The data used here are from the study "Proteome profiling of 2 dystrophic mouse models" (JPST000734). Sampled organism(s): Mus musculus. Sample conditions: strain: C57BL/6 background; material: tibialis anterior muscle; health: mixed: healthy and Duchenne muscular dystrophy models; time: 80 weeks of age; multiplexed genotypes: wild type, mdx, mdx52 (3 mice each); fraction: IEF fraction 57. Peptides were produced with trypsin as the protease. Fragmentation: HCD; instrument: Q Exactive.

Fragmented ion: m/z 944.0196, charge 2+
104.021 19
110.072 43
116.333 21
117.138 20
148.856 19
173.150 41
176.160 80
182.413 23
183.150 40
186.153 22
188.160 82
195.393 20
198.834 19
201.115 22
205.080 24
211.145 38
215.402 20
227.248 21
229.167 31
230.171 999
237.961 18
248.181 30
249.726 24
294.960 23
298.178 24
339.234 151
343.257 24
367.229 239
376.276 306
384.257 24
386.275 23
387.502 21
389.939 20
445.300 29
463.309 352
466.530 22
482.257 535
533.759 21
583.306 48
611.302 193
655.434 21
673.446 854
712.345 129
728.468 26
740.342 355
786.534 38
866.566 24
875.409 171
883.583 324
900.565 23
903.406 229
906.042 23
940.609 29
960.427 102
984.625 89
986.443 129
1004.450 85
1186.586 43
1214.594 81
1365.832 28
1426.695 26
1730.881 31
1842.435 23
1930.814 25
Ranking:
#1 (tmt)-HDEEYTPLPLSK(tmt)	near certain
Modified residues: a TMT 6/10/11-plex tag on the N-terminus and a TMT 6/10/11-plex tag on K12; Formula: C80[13C]8H137N17[15N]2O26; Calculated monoisotopic mass: 1886.0191 Da; Precursor error: +2.9 ppm; Cleavages seen: 10 of 11; Protein match: Phospholipase A and acyltransferase 3 (Plaat3, Q8R3U1); Position in protein: 80-91; Neutral mass: 1886.025 Da; Order taken from the database: P9-L10
Marked peaks:
104.021 19 unassigned
110.072 43 H immonium
116.333 21 unassigned
117.138 20 unassigned
148.856 19 unassigned
173.150 41 unassigned
176.160 80 unassigned
182.413 23 unassigned
183.150 40 internal-PL-CO
186.153 22 unassigned
188.160 82 unassigned
195.393 20 unassigned
198.834 19 unassigned
201.115 22 unassigned
205.080 24 unassigned
211.145 38 internal-PL
215.402 20 unassigned
227.248 21 unassigned
229.167 31 unassigned
230.171 999 cleaved tag
237.961 18 unassigned
248.181 30 unassigned
249.726 24 unassigned
294.960 23 unassigned
298.178 24 internal-PLS
339.234 151 a1
343.257 24 unassigned
367.229 239 b1
376.276 306 y1
384.257 24 unassigned
386.275 23 unassigned
387.502 21 unassigned
389.939 20 unassigned
445.300 29 y2-H2O
463.309 352 y2
466.530 22 unassigned
482.257 535 b2
533.759 21 unassigned
583.306 48 a3
611.302 193 b3
655.434 21 y4-H2O
673.446 854 y4
712.345 129 a4
728.468 26 unassigned
740.342 355 b4
786.534 38 y5
866.566 24 unassigned
875.409 171 a5
883.583 324 y6
900.565 23 unassigned
903.406 229 b5
906.042 23 unassigned
940.609 29 unassigned
960.427 102 unassigned
984.625 89 y7
986.443 129 b6-H2O
1004.450 85 b6
1186.586 43 unassigned
1214.594 81 b8
1365.832 28 unassigned
1426.695 26 unassigned
1730.881 31 unassigned
1842.435 23 unassigned
1930.814 25 unassigned